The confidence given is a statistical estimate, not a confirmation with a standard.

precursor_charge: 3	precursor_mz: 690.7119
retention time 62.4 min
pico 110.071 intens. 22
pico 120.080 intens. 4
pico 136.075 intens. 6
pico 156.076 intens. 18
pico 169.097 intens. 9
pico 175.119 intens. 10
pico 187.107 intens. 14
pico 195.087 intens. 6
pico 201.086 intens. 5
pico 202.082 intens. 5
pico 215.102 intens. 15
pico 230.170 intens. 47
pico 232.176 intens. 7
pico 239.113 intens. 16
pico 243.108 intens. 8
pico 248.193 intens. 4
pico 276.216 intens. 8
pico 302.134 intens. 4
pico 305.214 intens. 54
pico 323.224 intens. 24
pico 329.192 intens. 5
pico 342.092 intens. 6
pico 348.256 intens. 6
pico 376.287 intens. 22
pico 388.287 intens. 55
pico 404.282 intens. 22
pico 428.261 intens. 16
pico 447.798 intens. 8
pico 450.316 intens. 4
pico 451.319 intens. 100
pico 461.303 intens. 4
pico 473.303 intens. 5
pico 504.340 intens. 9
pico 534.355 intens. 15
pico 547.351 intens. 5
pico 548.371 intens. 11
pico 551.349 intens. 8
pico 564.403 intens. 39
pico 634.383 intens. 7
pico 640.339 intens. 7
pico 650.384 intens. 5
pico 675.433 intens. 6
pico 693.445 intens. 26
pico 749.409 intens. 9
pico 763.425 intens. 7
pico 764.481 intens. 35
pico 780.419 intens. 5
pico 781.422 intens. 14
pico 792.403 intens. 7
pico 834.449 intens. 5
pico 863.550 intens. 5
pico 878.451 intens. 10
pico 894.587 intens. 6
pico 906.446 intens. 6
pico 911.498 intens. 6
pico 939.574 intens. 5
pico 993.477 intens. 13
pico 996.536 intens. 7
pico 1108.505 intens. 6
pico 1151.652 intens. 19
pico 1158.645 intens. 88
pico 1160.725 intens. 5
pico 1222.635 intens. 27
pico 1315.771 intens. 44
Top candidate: VDSNK[TMTpro]EDDVAELK[TMTpro] - 0.99
Monoisotopic mass: 2069.1138 Da
Mass error: +0.1 ppm
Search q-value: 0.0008
Fragment assignments:
m/z 451.319: y1
m/z 564.403: y2
m/z 693.445: y3
m/z 764.481: y4
m/z 863.550: y5
m/z 1222.635: y8
m/z 215.102: b2
m/z 302.134: b3
m/z 675.433: y3-H2O
m/z 187.107: a2
m/z 634.383: int SNK[TMTpro]
m/z 749.409: int DSNK[TMTpro]
m/z 763.425: int SNK[TMTpro]E
m/z 792.403: int K[TMTpro]EDD
m/z 305.214: intact tag

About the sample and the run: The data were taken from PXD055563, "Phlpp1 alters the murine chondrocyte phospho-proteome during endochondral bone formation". The sample originates from Mus musculus. Conditions of this sample: material: chondrocytes; extract: total protein (unenriched); fraction: 11. Digestion enzyme: trypsin. Instrument of acquisition: Orbitrap Fusion Lumos.